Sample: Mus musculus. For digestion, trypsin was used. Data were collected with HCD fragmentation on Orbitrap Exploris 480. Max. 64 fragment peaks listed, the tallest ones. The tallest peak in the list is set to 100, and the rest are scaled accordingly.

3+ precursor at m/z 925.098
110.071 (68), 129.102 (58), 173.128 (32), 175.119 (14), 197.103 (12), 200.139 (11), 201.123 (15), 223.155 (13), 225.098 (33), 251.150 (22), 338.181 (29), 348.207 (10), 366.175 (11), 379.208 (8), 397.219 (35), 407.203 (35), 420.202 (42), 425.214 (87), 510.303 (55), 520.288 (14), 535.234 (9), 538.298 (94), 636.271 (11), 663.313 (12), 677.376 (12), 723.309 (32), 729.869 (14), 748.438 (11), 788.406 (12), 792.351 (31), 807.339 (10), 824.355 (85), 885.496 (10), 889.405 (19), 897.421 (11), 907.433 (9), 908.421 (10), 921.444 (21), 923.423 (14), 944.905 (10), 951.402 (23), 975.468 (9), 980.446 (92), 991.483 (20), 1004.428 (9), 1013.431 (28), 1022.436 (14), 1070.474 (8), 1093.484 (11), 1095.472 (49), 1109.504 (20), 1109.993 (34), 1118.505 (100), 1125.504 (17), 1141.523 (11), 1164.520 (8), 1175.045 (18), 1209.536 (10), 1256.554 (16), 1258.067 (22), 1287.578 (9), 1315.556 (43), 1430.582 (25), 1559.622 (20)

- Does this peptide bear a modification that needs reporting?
  Modifications to report: none.

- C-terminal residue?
  Arginine, symbol R.

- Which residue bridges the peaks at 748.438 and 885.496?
  The step is 137.058; histidine (H) has residue mass 137.059 and matches it.

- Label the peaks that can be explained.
  1118.505 y20++, 538.298 b5, 980.446 y9, 425.214 b4, 824.355 y7, 110.071 Imm-H, 510.303 a5, 1095.472 y10, 1315.556 y12, 420.202 y3, 407.203 b4-H2O, 397.219 a4, 1109.993 y20-NH3++, 225.098 int(SH), 173.128 a2, 723.309 y6, 338.181 int(LSH), 1013.431 y18++, 1430.582 y13, 251.150 int(HL), 1559.622 y14, 1109.504 y20-H2O++, 1175.045 y21++, 201.123 b2, 923.423 y8, 175.119 y1, 729.869 b13++, 520.288 b5-H2O, 223.155 int(HL-CO), 677.376 int(PLHSNK), 197.103 int(SH-CO), 897.421 b16++, 748.438 b7, 636.271 y5, 944.905 y17++, 885.496 b8, 1004.428 y18-H2O++, 975.468 b18++, 535.234 y4

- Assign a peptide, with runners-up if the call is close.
  1. SLSHLPLHSNKEDGYDGVTSTDNMR - 0.99

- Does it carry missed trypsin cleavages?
  Missed sites: 1, after K11.